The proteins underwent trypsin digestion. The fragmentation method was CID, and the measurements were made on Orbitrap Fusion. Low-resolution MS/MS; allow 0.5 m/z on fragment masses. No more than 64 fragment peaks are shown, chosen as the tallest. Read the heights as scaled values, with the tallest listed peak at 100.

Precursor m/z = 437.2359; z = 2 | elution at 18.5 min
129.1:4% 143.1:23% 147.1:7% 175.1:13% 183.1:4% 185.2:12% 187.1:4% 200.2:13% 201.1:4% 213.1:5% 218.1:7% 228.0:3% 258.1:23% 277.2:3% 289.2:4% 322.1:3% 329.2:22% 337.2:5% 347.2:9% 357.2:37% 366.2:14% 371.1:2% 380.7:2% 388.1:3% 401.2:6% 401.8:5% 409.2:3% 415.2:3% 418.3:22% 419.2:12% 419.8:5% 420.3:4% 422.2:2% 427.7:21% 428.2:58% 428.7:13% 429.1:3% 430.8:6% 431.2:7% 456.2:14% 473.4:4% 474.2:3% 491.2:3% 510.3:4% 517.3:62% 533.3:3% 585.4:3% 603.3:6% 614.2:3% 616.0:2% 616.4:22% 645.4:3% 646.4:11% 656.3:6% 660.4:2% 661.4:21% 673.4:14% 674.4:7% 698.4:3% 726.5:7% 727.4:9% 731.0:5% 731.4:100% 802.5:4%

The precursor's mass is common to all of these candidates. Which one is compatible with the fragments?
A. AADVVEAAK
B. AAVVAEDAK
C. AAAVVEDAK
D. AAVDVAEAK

Option A, AADVVEAAK.

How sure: 0.99
Annotation:
| m/z | ion |
|---|---|
| 731.4 | y7 |
| 517.3 | y5 |
| 428.2 | parent-H2O 2+ |
| 357.2 | b4 |
| 258.1 | b3 |
| 143.1 | b2 |
| 616.4 | y6 |
| 329.2 | a4 |
| 418.3 | y4 |
| 366.2 | y7 2+ |
| 456.2 | b5 |
| 200.2 | y2-H2O |
| 727.4 | b8 |
| 147.1 | y1 |
| 218.1 | y2 |
| 401.2 | y4-NH3 |
| 656.3 | b7 |
| 401.8 | y8 2+ |
| 289.2 | y3 |
| 129.1 | y1-H2O |
| 802.5 | y8 |
| 585.4 | b6 |